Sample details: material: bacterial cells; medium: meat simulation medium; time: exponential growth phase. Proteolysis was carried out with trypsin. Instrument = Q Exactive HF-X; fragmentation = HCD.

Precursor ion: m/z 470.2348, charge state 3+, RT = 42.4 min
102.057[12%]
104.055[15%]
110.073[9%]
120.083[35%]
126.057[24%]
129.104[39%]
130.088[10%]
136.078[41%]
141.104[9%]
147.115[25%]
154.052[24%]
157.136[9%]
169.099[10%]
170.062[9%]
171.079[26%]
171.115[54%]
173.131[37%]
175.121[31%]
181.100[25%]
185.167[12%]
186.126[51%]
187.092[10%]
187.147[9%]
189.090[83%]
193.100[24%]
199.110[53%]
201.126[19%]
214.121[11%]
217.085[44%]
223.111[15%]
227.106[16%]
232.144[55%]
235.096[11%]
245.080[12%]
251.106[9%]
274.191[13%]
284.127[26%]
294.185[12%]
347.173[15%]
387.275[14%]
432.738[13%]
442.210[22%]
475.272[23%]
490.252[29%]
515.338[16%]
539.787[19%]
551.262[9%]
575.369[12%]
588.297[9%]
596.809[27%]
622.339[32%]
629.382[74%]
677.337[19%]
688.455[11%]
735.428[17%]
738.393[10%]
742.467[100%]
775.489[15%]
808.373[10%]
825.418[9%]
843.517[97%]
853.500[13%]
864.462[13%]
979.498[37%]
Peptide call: SENVDELFKDGR
Reliability: near certain
Monoisotopic mass: 1407.6630 Da
Bonds covered: 10 of 11
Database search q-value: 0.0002
Protein's organism: Brochothrix thermosphacta
What each peak is: 175.121 is y1+ +R, 232.144 is y2+ +G, 347.173 is y3+ +D, 475.272 is y4+ +K, 622.339 is y5+ +F, 735.428 is y6+ +L, 864.462 is y7+ +E, 432.738 is y7++, 979.498 is y8+ +D, 490.252 is y8++, 539.787 is y9++ +V, 596.809 is y10++ +N, 217.085 is b2+ +SE, 588.297 is y10-NH3++, 189.090 is a2+, 102.057 is imm. E, 120.083 is imm. F
Another precursor seems to contribute: PTINQLVR [z=2] - 199.110 is b2+, 274.191 is y2+, 387.275 is y3+, 515.338 is y4+, 629.382 is y5+, 742.467 is y6+, 843.517 is y7+